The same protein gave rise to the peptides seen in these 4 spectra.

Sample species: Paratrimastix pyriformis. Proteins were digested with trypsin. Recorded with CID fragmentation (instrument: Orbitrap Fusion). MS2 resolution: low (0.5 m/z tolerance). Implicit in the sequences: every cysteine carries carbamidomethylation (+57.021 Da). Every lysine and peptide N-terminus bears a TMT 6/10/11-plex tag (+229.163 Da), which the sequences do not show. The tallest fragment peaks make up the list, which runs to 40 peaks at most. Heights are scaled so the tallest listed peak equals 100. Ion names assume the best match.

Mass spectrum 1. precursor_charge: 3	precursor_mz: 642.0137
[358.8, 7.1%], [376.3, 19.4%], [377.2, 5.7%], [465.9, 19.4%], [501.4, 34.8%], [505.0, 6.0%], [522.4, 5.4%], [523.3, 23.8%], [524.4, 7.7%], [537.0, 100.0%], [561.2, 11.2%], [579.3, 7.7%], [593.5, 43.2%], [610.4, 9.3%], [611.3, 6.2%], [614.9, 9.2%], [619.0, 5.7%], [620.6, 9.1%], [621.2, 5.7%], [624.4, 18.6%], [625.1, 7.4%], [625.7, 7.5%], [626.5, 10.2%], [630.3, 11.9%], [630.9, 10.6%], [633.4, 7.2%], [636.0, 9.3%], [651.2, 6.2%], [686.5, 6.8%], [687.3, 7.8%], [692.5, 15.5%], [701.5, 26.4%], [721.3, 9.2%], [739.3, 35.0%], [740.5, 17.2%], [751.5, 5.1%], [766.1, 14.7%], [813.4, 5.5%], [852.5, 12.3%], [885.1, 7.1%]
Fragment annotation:
| m/z | ion |
|---|---|
| 376.3 | y1 |
| 523.3 | y2 |
| 624.4 | y3 |
| 739.3 | y4 |
| 852.5 | y5 |
| 358.8 | b4^2 |
| 465.9 | b6^2 |
| 501.4 | b7^2 |
| 537.0 | b8^2 |
| 593.5 | b9^2 |
| 701.5 | b11^2 |
| 721.3 | y4-H2O |
| 692.5 | b11-H2O^2 |
| 636.0 | parent-H2O^3 |
| 377.2 | y1 13C |
| 524.4 | y2 13C |
| 740.5 | y4 13C |
Candidate peptides:
  TTHM(ox)VDAAIDTFK	very strong

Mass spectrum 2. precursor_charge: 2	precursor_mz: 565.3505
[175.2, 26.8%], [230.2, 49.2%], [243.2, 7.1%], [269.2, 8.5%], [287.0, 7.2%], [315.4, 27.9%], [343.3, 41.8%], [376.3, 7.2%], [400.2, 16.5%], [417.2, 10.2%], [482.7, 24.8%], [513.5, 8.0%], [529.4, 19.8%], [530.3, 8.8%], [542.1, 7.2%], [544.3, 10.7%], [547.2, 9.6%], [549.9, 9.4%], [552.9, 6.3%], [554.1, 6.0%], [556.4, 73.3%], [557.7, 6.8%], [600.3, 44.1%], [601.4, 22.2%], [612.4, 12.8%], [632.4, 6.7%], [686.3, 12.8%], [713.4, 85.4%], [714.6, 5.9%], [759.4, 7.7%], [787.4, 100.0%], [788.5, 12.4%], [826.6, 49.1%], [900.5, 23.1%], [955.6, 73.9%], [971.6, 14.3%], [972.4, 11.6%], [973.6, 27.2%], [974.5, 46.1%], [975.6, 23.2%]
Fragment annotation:
| m/z | ion |
|---|---|
| 175.2 | y1 |
| 417.2 | y3 |
| 530.3 | y4 |
| 601.4 | y5 |
| 787.4 | y6 |
| 343.3 | b1 |
| 529.4 | b2 |
| 600.3 | b3 |
| 713.4 | b4 |
| 826.6 | b5 |
| 955.6 | b6 |
| 287.0 | y2-NH3 |
| 400.2 | y3-NH3 |
| 315.4 | a1 |
| 556.4 | parent-H2O^2 |
| 714.6 | b4 13C |
| 788.5 | y6 13C |
Candidate peptides:
  IWAILER	very strong

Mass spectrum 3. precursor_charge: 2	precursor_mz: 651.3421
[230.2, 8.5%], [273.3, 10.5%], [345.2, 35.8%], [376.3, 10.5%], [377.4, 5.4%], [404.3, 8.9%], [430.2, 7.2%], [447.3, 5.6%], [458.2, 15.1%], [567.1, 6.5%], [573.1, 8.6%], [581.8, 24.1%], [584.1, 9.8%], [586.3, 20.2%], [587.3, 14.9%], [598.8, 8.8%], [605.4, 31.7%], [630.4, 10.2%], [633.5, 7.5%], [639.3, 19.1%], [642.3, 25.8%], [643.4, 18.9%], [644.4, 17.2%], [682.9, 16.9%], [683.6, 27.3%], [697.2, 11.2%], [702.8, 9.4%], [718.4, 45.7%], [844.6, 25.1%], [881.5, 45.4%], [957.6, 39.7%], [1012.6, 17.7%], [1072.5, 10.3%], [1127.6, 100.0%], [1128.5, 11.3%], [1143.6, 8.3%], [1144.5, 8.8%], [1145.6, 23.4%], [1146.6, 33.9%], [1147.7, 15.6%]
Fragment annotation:
| m/z | ion |
|---|---|
| 584.1 | y4 |
| 697.2 | y5 |
| 844.6 | y6 |
| 957.6 | y7 |
| 345.2 | b1 |
| 458.2 | b2 |
| 605.4 | b3 |
| 718.4 | b4 |
| 881.5 | b5 |
| 1012.6 | b6 |
| 1127.6 | b7 |
| 273.3 | y2-NH3 |
| 404.3 | y3-NH3 |
| 567.1 | y4-NH3 |
| 430.2 | a2 |
| 642.3 | parent-H2O^2 |
| 1128.5 | b7 13C |
Candidate peptides:
  DIFLYMDR	very strong

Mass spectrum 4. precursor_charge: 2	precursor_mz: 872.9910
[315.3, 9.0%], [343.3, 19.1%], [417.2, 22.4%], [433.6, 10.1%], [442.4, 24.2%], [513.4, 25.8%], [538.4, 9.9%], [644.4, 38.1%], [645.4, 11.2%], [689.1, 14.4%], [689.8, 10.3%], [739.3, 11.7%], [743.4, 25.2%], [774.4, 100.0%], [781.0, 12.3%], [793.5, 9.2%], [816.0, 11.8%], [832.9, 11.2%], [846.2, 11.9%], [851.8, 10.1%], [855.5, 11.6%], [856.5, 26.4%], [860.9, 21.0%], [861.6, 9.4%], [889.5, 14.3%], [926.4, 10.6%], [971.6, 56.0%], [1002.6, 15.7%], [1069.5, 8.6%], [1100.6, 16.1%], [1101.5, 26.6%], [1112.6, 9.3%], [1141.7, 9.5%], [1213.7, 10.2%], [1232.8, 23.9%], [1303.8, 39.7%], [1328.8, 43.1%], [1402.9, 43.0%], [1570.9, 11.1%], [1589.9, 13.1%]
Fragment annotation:
| m/z | ion |
|---|---|
| 417.2 | y3 |
| 774.4 | y6 |
| 889.5 | y7 |
| 1002.6 | y8 |
| 1101.5 | y9 |
| 1232.8 | y10 |
| 1303.8 | y11 |
| 1402.9 | y12 |
| 343.3 | b1 |
| 442.4 | b2 |
| 513.4 | b3 |
| 644.4 | b4 |
| 743.4 | b5 |
| 856.5 | b6 |
| 971.6 | b7 |
| 1100.6 | b8 |
| 1213.7 | b9 |
| 1328.8 | b10 |
| 1570.9 | b12 |
| 315.3 | a1 |
Candidate peptides:
  LVAMVLDEIDLER	very strong

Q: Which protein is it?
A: Eukaryotic translation initiation factor 3 subunit E (PAPYR_4895, A0ABQ8UM88).

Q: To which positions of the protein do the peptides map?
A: TTHMVDAAIDTFK (47-59), IWAILER (526-532), DIFLYMDR (612-619), LVAMVLDEIDLER (652-664).

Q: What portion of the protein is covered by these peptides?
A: 3% coverage, from 41 of 1235 residues.